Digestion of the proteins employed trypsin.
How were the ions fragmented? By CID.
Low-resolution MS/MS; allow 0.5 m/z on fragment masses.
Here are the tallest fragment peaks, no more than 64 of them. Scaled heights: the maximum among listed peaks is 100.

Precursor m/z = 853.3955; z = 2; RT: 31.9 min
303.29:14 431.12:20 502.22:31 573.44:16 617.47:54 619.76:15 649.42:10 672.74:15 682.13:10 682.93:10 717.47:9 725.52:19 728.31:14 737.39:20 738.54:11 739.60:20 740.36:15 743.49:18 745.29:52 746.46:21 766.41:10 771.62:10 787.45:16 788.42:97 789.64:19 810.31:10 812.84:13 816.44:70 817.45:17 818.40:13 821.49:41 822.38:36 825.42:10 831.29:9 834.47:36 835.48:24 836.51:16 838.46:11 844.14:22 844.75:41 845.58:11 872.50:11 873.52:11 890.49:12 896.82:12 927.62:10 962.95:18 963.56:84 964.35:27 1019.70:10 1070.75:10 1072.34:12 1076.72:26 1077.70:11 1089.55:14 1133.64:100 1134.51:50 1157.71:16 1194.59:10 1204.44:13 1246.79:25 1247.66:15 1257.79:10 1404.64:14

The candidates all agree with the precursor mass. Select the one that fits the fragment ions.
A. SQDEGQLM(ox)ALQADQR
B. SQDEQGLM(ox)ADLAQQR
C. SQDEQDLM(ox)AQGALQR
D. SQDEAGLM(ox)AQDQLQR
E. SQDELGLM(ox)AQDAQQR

Candidate E. Counting the matched b and y ions gives 5 for A, 6 for B, 9 for C, 4 for D and 16 for E.

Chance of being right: 99%
Identified fragments:
y3 431.12
y4 502.22
y5 617.47
y6 745.29
y7 816.44
y8 963.56
y9 1076.72
y10 1133.64
y11 1246.79
y14^2 810.31
b5 573.44
b7 743.49
b8 890.49
b10 1089.55
b11 1204.44
b7-H2O 725.52
b8-H2O 872.50
b8-NH3 873.52
y2 or a3 303.29
prec-H2O^2 844.75
y6 isotope 746.46
y7 isotope 817.45
y9 isotope 1077.70
y10 isotope 1134.51
y11 isotope 1247.66